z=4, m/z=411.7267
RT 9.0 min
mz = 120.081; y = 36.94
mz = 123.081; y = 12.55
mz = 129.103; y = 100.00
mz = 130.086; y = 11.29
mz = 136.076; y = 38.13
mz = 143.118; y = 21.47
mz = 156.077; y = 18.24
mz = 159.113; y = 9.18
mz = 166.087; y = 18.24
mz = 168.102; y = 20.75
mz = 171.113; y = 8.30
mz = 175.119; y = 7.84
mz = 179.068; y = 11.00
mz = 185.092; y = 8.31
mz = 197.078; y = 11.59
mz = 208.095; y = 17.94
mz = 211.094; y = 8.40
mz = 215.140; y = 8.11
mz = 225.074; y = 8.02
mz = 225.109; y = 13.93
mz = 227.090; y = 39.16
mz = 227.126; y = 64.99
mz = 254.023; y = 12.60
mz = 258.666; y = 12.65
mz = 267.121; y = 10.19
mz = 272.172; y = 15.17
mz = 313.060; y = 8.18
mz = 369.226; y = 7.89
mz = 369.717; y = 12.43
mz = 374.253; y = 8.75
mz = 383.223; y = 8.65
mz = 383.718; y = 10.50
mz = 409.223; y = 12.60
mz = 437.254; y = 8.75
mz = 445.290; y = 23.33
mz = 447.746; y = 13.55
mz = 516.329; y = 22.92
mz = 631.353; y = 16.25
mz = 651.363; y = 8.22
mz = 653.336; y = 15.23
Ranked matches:
  QKRAGELETDAARAK	high
Calculated mass: 1642.8751 Da | Precursor error: +1.6 ppm | Intensity explained: 34% | Backbone bonds with an ion: 4 of 14 | Protein match: OmpA-like domain-containing protein (NITMOv2_2507, A0A0K2GD97) | Species: Nitrospira moscoviensis | Observed mass: 1642.878 Da | Order taken from the database: Q1-T9, R13-K15
Fragment matches:
m/z 129.10: y1-H2O
m/z 130.09: y1-NH3
m/z 258.67: y5^2+
m/z 374.25: y3
m/z 383.22: b7-H2O^2+
m/z 383.72: b7-NH3^2+
m/z 445.29: y4
m/z 447.75: b8-H2O^2+
m/z 516.33: y5
m/z 631.35: y6
m/z 653.34: b6-NH3

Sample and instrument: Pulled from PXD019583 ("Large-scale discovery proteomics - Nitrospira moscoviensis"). Taxonomy: Nitrospira moscoviensis. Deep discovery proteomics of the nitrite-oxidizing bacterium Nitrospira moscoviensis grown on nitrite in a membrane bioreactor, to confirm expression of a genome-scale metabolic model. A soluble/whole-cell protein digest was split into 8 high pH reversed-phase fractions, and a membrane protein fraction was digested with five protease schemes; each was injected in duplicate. Proteins were digested with chymotrypsin. Recorded on Q Exactive.